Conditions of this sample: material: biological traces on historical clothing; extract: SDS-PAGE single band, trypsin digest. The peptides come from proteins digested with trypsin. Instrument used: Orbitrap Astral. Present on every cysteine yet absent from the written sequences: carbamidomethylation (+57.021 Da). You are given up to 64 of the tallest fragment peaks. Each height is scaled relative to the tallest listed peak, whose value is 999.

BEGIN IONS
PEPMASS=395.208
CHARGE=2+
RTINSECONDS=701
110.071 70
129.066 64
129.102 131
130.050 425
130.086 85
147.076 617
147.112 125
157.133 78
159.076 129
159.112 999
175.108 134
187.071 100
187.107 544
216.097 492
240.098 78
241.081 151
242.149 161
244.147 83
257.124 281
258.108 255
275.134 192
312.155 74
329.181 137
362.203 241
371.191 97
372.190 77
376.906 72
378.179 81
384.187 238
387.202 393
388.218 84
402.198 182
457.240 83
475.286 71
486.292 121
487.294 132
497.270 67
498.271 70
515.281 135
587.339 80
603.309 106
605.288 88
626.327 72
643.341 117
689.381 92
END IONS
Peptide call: SVSQIQQ (0.90)
Modified residues: none; Theoretical neutral mass: 788.4028 Da; Explained intensity: 65%; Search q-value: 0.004; Residues the ladder does not order: S1-V2, S3-Q4
Matched peaks:
m/z 129.066: y1-H2O
m/z 130.050: y1-NH3
m/z 147.076: y1
m/z 159.112: a2
m/z 187.107: b2
m/z 216.097: int SQ
m/z 242.149: int QI
m/z 257.124: y2-H2O
m/z 258.108: y2-NH3
m/z 275.134: y2
m/z 329.181: int SQI
m/z 371.191: y3-NH3
m/z 384.187: b4-H2O
m/z 388.218: y3
m/z 402.198: b4
m/z 457.240: int SQIQ
m/z 497.270: b5-H2O
m/z 515.281: b5
m/z 603.309: y5
m/z 643.341: b6